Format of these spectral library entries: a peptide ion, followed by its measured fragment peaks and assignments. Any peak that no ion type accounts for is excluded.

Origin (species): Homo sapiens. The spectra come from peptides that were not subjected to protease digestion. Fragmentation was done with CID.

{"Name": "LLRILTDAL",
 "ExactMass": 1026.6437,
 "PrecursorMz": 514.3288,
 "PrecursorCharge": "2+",
 "peak_list": [
  {"x": 383.275, "intensity": 39, "assignment": "b3"},
  {"x": 401.203, "intensity": 15, "assignment": "y4-18"},
  {"x": 419.212, "intensity": 41, "assignment": "y4"},
  {"x": 439.777, "intensity": 17, "assignment": "b8-18^2+"},
  {"x": 448.781, "intensity": 100, "assignment": "b8^2+"},
  {"x": 609.442, "intensity": 76, "assignment": "b5"},
  {"x": 710.497, "intensity": 15, "assignment": "b6"},
  {"x": 783.470, "intensity": 43, "assignment": "y7-18"},
  {"x": 825.519, "intensity": 35, "assignment": "b7"},
  {"x": 896.553, "intensity": 65, "assignment": "b8"}
]}
Estimated probability: 0.99

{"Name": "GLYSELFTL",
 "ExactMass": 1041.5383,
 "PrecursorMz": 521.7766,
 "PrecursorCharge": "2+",
 "peak_list": [
  {"x": 233.149, "intensity": 29, "assignment": "y2"},
  {"x": 249.123, "intensity": 13, "assignment": "internal-FT"},
  {"x": 334.176, "intensity": 9, "assignment": "b3"},
  {"x": 380.218, "intensity": 70, "assignment": "y3"},
  {"x": 403.196, "intensity": 7, "assignment": "b4-18"},
  {"x": 421.207, "intensity": 11, "assignment": "b4"},
  {"x": 475.291, "intensity": 8, "assignment": "y4-18"},
  {"x": 493.302, "intensity": 69, "assignment": "y4"},
  {"x": 532.239, "intensity": 20, "assignment": "b5-18"},
  {"x": 550.251, "intensity": 69, "assignment": "b5"},
  {"x": 622.345, "intensity": 12, "assignment": "y5"},
  {"x": 645.324, "intensity": 7, "assignment": "b6-18"},
  {"x": 663.335, "intensity": 100, "assignment": "b6"},
  {"x": 691.370, "intensity": 9, "assignment": "y6-18"},
  {"x": 709.374, "intensity": 13, "assignment": "y6"},
  {"x": 810.403, "intensity": 68, "assignment": "b7"},
  {"x": 854.428, "intensity": 22, "assignment": "y7-18"},
  {"x": 911.448, "intensity": 25, "assignment": "b8"}
]}
Estimated probability: 0.99

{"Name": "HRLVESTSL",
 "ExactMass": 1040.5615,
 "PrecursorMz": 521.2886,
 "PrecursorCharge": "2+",
 "peak_list": [
  {"x": 219.134, "intensity": 19, "assignment": "y2"},
  {"x": 294.167, "intensity": 12, "assignment": "b2"},
  {"x": 403.219, "intensity": 27, "assignment": "b7-18^2+"},
  {"x": 407.213, "intensity": 6, "assignment": "y4"},
  {"x": 412.224, "intensity": 31, "assignment": "b7^2+"},
  {"x": 446.736, "intensity": 100, "assignment": "b8-18^2+"},
  {"x": 455.739, "intensity": 62, "assignment": "b8^2+"},
  {"x": 506.319, "intensity": 39, "assignment": "b4"},
  {"x": 536.257, "intensity": 8, "assignment": "y5"},
  {"x": 635.363, "intensity": 35, "assignment": "b5"},
  {"x": 704.384, "intensity": 9, "assignment": "b6-18"},
  {"x": 722.395, "intensity": 8, "assignment": "b6"},
  {"x": 805.433, "intensity": 17, "assignment": "b7-18"},
  {"x": 823.444, "intensity": 25, "assignment": "b7"},
  {"x": 910.468, "intensity": 6, "assignment": "b8"}
]}
Estimated probability: 0.99

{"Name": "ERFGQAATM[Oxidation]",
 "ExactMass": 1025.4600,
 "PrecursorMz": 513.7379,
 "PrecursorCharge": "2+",
 "peak_list": [
  {"x": 166.053, "intensity": 51, "assignment": "y1"},
  {"x": 267.100, "intensity": 100, "assignment": "y2"},
  {"x": 286.150, "intensity": 23, "assignment": "b2"},
  {"x": 320.127, "intensity": 21, "assignment": "y3-18"},
  {"x": 338.137, "intensity": 49, "assignment": "y3"},
  {"x": 409.174, "intensity": 29, "assignment": "y4"},
  {"x": 473.235, "intensity": 24, "assignment": "y5-64"},
  {"x": 600.288, "intensity": 23, "assignment": "b5-18"},
  {"x": 618.298, "intensity": 36, "assignment": "b5"},
  {"x": 671.325, "intensity": 60, "assignment": "b6-18"},
  {"x": 689.337, "intensity": 45, "assignment": "b6"},
  {"x": 741.320, "intensity": 55, "assignment": "y7"},
  {"x": 742.365, "intensity": 65, "assignment": "b7-18"},
  {"x": 760.373, "intensity": 89, "assignment": "b7"},
  {"x": 843.413, "intensity": 44, "assignment": "b8-18"},
  {"x": 861.420, "intensity": 74, "assignment": "b8"}
]}
Estimated probability: 0.99

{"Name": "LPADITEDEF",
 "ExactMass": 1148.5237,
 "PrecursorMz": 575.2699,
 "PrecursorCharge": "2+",
 "peak_list": [
  {"x": 166.086, "intensity": 7, "assignment": "y1"},
  {"x": 245.077, "intensity": 3, "assignment": "internal-ED"},
  {"x": 277.118, "intensity": 3, "assignment": "y2-18"},
  {"x": 282.181, "intensity": 2, "assignment": "b3"},
  {"x": 392.144, "intensity": 2, "assignment": "y3-18"},
  {"x": 410.155, "intensity": 8, "assignment": "y3"},
  {"x": 475.166, "intensity": 3, "assignment": "internal-TEDE"},
  {"x": 510.292, "intensity": 39, "assignment": "b5"},
  {"x": 521.187, "intensity": 2, "assignment": "y4-18"},
  {"x": 539.199, "intensity": 6, "assignment": "y4"},
  {"x": 611.341, "intensity": 6, "assignment": "b6"},
  {"x": 622.234, "intensity": 11, "assignment": "y5-18"},
  {"x": 640.246, "intensity": 30, "assignment": "y5"},
  {"x": 740.384, "intensity": 13, "assignment": "b7"},
  {"x": 855.405, "intensity": 9, "assignment": "b8"},
  {"x": 868.361, "intensity": 2, "assignment": "y7"},
  {"x": 966.437, "intensity": 3, "assignment": "b9-18"},
  {"x": 984.452, "intensity": 100, "assignment": "b9"}
]}
Estimated probability: 0.99

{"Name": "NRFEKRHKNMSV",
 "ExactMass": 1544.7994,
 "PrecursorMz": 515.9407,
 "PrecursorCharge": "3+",
 "peak_list": [
  {"x": 475.754, "intensity": 14, "assignment": "b7-18^2+"},
  {"x": 476.250, "intensity": 9, "assignment": "b7-17^2+"},
  {"x": 484.761, "intensity": 14, "assignment": "b7^2+"},
  {"x": 491.274, "intensity": 16, "assignment": "y8-18^2+"},
  {"x": 491.768, "intensity": 10, "assignment": "y8-17^2+"},
  {"x": 500.279, "intensity": 100, "assignment": "y8^2+"},
  {"x": 547.262, "intensity": 74, "assignment": "b4"},
  {"x": 548.809, "intensity": 21, "assignment": "b8^2+"},
  {"x": 605.831, "intensity": 9, "assignment": "b9^2+"},
  {"x": 671.352, "intensity": 23, "assignment": "b10^2+"},
  {"x": 705.862, "intensity": 11, "assignment": "b11-18^2+"},
  {"x": 715.359, "intensity": 13, "assignment": "y6"}
]}
Estimated probability: 0.99